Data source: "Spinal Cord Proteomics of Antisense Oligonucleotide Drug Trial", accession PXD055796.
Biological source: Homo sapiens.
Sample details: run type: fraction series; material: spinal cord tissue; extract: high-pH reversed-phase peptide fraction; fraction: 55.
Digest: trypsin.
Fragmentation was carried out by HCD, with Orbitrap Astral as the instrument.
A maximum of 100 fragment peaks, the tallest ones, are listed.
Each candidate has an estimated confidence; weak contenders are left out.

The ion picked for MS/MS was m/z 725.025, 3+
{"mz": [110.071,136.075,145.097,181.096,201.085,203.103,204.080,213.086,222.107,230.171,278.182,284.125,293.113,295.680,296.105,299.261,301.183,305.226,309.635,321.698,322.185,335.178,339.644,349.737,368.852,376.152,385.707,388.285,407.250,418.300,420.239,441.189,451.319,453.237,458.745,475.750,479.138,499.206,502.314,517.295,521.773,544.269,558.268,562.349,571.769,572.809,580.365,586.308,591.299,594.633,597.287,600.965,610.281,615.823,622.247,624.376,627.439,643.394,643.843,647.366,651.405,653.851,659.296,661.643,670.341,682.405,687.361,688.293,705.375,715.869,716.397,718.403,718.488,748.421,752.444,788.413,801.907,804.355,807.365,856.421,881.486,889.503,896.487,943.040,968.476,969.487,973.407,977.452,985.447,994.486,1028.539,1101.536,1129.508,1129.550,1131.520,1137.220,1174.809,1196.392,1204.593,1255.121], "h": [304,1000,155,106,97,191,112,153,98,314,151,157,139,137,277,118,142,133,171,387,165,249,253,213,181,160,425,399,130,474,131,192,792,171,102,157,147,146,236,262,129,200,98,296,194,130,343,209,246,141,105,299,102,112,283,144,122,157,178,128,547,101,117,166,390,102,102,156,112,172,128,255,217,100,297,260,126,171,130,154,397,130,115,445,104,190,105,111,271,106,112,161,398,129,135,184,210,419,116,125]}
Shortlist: {"[+304.2071]-PDTSTYC[+57.0215]YETAEK[+304.2071]": "firm"}
Modifications: a TMTpro tag on the N-terminus, carbamidomethylation on C7 and a TMTpro tag on K13; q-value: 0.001; Protein match: Microtubule-associated protein 1B (MAP1B, P46821); Protein positions: 2035-2047; Measured neutral mass: 2172.053 Da
Peak labels: {"immonium Y": 136.075, "y1": 451.319, "b2": 517.295, "y2-18": 562.349, "y2": 580.365, "y3": 651.405, "b4-18": 687.361, "b4": 705.375, "y4": 752.444, "b5-18": 788.413, "y5": 881.486, "b6": 969.487, "b7": 1129.508, "y7": 1204.593}